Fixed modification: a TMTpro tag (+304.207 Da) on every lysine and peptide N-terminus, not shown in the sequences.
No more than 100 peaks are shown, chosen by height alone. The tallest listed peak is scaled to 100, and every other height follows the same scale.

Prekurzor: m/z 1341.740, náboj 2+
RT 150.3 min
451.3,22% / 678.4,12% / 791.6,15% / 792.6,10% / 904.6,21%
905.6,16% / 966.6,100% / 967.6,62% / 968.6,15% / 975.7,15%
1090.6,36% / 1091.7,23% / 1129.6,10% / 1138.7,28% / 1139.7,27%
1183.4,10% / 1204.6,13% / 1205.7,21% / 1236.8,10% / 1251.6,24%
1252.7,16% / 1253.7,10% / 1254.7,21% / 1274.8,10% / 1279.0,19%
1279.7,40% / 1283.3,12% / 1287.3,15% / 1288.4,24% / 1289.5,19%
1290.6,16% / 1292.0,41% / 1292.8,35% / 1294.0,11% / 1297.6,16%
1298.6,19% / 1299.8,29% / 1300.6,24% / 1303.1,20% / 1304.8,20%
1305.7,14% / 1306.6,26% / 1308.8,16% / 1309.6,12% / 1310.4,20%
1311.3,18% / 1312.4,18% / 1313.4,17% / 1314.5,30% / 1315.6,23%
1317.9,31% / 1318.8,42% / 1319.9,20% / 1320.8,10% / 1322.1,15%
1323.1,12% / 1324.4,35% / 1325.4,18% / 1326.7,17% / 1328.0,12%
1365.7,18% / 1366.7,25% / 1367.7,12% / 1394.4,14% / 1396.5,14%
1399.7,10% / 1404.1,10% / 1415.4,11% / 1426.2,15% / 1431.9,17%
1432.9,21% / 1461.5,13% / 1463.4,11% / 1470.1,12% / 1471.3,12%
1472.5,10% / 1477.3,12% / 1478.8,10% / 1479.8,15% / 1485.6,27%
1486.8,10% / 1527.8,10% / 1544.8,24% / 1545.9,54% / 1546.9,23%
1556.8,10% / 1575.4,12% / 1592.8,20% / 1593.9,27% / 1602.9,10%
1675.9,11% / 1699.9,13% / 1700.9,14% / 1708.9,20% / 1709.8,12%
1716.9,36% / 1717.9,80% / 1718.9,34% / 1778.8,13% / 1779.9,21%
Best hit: MIELLADNINLGDPSSMLK (99%)
Chemical formula: C105[13C]14H202N24[15N]4O36S2
Theoretical neutral mass: 2681.4629 Da
Share of listed intensity explained: 29%
Bond coverage: 11 of 18
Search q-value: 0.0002
Taxon: Homo sapiens
Peak assignments:
y6	966.6
y6 iso1	967.6
b13	1716.9
b7	1090.6
b9	1317.9
y8	1138.7
b11	1544.8
y9	1251.6
b7 iso1	1091.7
y1	451.3
b5	904.6
y12	1592.8
y10	1365.7
b10	1431.9
y9 iso1	1252.7
b6	975.7
b4	791.6
b13-NH3 iso1	1700.9
b8	1204.6
y14	1778.8
b13-NH3	1699.9
b3	678.4
y11	1478.8
b11-NH3	1527.8

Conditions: Organism: Homo sapiens. Sample details: strain: HEK293T; material: cultured cells; extract: AHA-labelled newly synthesized proteins, streptavidin enrichment. The enzyme used for digestion was trypsin. Instrument = Orbitrap Fusion Lumos; fragmentation = CID. Fragment masses are of low resolution, good to about 0.5 m/z.